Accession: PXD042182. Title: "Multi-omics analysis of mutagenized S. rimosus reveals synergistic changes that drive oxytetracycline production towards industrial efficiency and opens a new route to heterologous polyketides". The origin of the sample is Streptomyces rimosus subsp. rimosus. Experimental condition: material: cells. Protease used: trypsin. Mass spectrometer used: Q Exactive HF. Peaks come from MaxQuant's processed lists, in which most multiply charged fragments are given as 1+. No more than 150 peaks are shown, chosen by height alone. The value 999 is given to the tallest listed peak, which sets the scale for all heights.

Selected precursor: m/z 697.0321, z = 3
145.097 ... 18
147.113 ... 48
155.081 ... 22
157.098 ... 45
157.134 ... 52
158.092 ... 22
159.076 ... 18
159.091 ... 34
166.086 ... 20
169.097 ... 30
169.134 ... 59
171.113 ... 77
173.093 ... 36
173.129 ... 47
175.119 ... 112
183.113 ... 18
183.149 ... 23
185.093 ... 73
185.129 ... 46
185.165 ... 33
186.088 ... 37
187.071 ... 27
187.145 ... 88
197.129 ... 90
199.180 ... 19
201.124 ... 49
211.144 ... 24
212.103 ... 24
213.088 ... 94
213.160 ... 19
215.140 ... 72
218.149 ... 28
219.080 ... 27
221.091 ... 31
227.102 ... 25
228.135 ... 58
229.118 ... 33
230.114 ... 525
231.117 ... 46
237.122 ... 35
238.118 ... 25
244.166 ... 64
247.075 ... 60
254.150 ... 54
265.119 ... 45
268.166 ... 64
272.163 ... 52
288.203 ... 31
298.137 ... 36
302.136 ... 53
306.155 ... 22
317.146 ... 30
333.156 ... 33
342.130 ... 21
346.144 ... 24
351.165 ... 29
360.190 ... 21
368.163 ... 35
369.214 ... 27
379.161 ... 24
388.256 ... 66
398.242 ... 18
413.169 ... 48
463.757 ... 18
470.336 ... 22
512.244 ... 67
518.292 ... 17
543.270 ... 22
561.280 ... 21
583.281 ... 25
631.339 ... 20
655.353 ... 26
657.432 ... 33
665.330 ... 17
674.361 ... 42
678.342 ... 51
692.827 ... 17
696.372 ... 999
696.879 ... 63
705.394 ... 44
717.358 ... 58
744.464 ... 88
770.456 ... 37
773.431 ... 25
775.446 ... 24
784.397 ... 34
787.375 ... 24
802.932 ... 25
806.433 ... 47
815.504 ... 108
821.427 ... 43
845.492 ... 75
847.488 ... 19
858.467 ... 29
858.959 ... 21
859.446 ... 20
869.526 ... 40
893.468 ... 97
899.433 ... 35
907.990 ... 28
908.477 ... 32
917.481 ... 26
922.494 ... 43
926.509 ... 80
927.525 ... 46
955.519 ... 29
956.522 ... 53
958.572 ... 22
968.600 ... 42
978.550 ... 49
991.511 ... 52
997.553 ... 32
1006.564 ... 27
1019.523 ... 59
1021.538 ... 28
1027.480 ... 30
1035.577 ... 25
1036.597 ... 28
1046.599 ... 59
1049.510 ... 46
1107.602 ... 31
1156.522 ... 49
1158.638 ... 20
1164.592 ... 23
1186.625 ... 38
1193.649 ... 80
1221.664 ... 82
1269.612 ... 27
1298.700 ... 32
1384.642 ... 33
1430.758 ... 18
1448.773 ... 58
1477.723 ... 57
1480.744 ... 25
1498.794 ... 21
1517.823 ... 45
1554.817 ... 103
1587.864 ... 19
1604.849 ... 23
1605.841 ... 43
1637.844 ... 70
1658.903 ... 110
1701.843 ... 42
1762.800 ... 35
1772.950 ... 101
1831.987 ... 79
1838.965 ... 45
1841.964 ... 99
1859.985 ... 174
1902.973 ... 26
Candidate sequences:
  SPAPAHLFSLRPSSPIGGSPN (prob. 0.99)
PTMs: none | Chemical formula: C93H145N27O28 | Share of listed intensity explained: 24% | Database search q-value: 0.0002 | Protein match: Alpha-1,4-glucan:maltose-1-phosphate maltosyltransferase (glgE1, A0ABY3YY71) | Location: 674-694 | Taxon: Streptomyces rimosus | Neutral mass: 2088.074 Da | Order taken from the database: S1-P2, P4-H6, S9-L10, R11-S14, P15-I16, P20-N21
Explained peaks: y2 = 230.114, y3 = 317.146, y18++ = 917.481, b2 = 185.093, b6 = 561.280, b7 = 674.361, b8 = 821.427, b10 = 1021.538, b14 = 1448.773, b16 = 1658.903, b17++ = 858.467, b18 = 1772.950, b19 = 1859.985, y2-H2O = 212.103, y2-NH3 = 213.088, y12-NH3 = 1164.592, b3-H2O = 238.118, b6-H2O = 543.270, b14-H2O = 1430.758, b19-H2O = 1841.964, a2 = 157.098, a3 = 228.135, a19 = 1831.987, internal PIG = 268.166, internal PAH = 306.155, y2 isotope = 231.117